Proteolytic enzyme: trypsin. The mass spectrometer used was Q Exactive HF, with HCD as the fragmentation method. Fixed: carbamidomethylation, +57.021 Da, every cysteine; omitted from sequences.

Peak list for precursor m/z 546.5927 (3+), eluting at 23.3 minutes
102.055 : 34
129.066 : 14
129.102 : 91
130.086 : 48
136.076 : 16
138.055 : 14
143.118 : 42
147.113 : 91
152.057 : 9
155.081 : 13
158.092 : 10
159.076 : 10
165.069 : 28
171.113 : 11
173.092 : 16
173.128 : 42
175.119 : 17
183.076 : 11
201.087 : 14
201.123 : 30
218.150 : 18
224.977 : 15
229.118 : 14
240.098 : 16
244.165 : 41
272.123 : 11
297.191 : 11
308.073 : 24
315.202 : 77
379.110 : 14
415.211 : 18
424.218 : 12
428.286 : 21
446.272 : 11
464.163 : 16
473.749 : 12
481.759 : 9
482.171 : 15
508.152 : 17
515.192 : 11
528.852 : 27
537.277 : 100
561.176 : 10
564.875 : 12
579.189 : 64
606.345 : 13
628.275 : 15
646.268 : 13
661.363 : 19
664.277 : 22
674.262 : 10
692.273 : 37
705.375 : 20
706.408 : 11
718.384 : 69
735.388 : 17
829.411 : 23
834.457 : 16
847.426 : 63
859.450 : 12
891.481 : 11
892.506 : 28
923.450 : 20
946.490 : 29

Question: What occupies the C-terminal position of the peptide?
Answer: Lysine, symbol K.

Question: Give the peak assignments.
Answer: [(147.113, "y1 +K"), (446.272, "y4 +NGK"), (661.363, "y6 +SQ"), (718.384, "y7 +G"), (847.426, "y8 +E"), (424.218, "y8++"), (946.490, "y9 +V"), (473.749, "y9++"), (308.073, "b2 +M(ox)C"), (379.110, "b3 +A"), (508.152, "b4 +E"), (579.189, "b5 +A"), (692.273, "b6 +I"), (129.102, "y1-H2O"), (130.086, "y1-NH3"), (315.202, "y3-NH3"), (829.411, "y8-H2O"), (415.211, "y8-H2O++"), (515.192, "b5-CH4SO"), (561.176, "b5-H2O"), (628.275, "b6-CH4SO"), (674.262, "b6-H2O"), (664.277, "a6"), (173.092, "internal AE-CO"), (183.076, "internal AE-H2O"), (201.087, "internal AE"), (201.123, "internal VE-CO"), (229.118, "internal VE"), (272.123, "internal AEA"), (102.055, "immonium E")]

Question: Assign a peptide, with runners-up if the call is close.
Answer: M(ox)CAEAIVEGSQNGKK (prob. 99%)

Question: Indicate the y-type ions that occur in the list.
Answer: y1, y4, y6, y7, y8 and y9.

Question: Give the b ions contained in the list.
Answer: b2, b3, b4, b5 and b6.

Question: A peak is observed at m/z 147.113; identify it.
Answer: It is y1 at m/z 147.113: the last residue (K), charge 1+.